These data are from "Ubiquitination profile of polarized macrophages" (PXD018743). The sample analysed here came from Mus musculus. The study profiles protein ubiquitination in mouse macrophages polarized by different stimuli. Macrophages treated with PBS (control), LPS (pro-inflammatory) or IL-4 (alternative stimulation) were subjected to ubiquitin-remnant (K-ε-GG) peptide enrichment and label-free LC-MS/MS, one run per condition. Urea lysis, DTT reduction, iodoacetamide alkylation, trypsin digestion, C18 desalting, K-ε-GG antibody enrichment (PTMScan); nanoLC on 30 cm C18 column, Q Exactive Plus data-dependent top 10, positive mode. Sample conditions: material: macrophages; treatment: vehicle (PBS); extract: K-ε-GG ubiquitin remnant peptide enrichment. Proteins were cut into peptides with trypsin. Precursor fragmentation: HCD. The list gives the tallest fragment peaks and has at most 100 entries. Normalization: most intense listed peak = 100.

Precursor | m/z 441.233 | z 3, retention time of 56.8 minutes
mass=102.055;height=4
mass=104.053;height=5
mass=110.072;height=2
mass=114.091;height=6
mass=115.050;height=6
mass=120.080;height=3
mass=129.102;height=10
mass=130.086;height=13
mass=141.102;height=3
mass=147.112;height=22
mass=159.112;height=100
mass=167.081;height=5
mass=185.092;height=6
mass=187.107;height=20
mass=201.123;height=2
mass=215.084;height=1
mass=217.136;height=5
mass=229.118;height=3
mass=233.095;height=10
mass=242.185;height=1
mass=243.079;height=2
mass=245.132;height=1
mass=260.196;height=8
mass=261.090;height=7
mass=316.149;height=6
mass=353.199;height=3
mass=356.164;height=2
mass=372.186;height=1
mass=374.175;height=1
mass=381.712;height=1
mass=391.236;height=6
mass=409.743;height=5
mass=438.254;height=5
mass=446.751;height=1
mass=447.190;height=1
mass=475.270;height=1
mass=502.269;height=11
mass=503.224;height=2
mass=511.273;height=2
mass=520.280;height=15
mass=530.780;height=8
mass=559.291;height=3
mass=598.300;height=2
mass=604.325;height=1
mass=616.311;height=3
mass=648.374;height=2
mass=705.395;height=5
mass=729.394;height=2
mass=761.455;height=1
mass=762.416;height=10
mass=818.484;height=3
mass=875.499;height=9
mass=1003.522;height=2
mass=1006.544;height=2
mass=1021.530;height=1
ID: SVEMLK(+114.04)EMIK
Confidence: very strong
Elemental formula: C56H100N14O18S2 | Calculated monoisotopic mass: 1320.6781 Da | From protein: Pyruvate kinase PKM (Pkm, P52480) | Protein's organism: Mus musculus
Ions assigned: 147.112 (y1); 260.196 (y2); 391.236 (y3); 520.280 (y4); 762.416 (y5); 381.712 (y5++); 875.499 (y6); 438.254 (y6++); 1006.544 (y7); 187.107 (b2); 316.149 (b3); 447.190 (b4); 129.102 (y1-H2O); 130.086 (y1-NH3); 242.185 (y2-H2O); 502.269 (y4-H2O); 559.291 (y8-H2O++); 159.112 (a2); 201.123 (int. VE-CO); 217.136 (int. ML-CO); 229.118 (int. VE); 233.095 (int. EM-CO); 243.079 (int. EM-H2O); 245.132 (int. ML); 261.090 (int. EM); 356.164 (int. EML-H2O); 372.186 (int. K(+114.04)E); 374.175 (int. EML); 503.224 (int. K(+114.04)EM); 616.311 (int. EMLK(+114.04)); 102.055 (immonium E); 104.053 (immonium M)